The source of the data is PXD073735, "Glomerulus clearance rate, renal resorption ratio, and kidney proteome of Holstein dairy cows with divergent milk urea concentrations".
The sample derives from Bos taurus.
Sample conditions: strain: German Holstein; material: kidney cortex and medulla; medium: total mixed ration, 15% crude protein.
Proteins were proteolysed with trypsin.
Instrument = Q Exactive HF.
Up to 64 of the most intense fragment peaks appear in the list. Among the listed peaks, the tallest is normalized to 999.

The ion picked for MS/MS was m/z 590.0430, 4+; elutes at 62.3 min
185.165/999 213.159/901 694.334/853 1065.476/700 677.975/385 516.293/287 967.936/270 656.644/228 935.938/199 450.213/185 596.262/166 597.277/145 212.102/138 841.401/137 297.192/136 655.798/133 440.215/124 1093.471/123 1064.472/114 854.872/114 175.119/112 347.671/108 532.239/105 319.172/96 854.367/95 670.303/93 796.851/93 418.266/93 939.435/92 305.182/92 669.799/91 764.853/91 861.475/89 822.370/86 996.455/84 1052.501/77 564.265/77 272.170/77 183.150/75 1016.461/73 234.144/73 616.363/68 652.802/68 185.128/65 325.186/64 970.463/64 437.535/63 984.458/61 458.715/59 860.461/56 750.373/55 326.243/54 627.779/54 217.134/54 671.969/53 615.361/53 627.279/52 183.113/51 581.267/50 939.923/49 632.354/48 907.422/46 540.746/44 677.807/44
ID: LVLPGGIDTHTHM(+15.99)QFPFMGSR
Reliability: confident, 99%
Not ruled out: n/a
Modifications: oxidation on M13; Molecular formula: C105H161N29O29S2; Theoretical neutral mass: 2356.1456 Da; Share of listed intensity explained: 60%; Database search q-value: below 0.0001; Species: Bos taurus; Precursor neutral mass: 2356.143 Da
Peak annotations:
185.165/999(a_2) 213.159/901(b_2) 694.334/853(y_6) 1065.476/700(?) 677.975/385(y_18^3+) 516.293/287(?) 967.936/270(y_17^2+) 656.644/228(?) 935.938/199(y_17-CH4SO^2+) 450.213/185(y_4) 596.262/166(?) 597.277/145(y_5) 212.102/138(internal PGG) 841.401/137(y_7) 297.192/136(?) 655.798/133(?) 440.215/124(internal PGGID) 1093.471/123(?) 1064.472/114(?) 854.872/114(y_14^2+ iso1) 175.119/112(y_1) 347.671/108(y_6^2+) 532.239/105(?) 319.172/96(y_3) 854.367/95(y_14^2+) 670.303/93(?) 796.851/93(y_13^2+) 418.266/93(?) 939.435/92(?) 305.182/92(?) 669.799/91(?) 764.853/91(y_13-CH4SO^2+) 861.475/89(?) 822.370/86(y_14-CH4SO^2+) 996.455/84(?) 1052.501/77(y_9-CH4SO) 564.265/77(?) 272.170/77(?) 183.150/75(?) 1016.461/73(y_18^2+) 234.144/73(?) 616.363/68(?) 652.802/68(?) 185.128/65(?) 325.186/64(internal LPGG) 970.463/64(?) 437.535/63(?) 984.458/61(y_18-CH4SO^2+) 458.715/59(?) 860.461/56(?) 750.373/55(b_14-NH3^2+) 326.243/54(b_3) 627.779/54(y_10^2+ iso1) 217.134/54(?) 671.969/53(?) 615.361/53(?) 627.279/52(y_10^2+) 183.113/51(?) 581.267/50(?) 939.923/49(?) 632.354/48(?) 907.422/46(?) 540.746/44(?) 677.807/44(y_11^2+)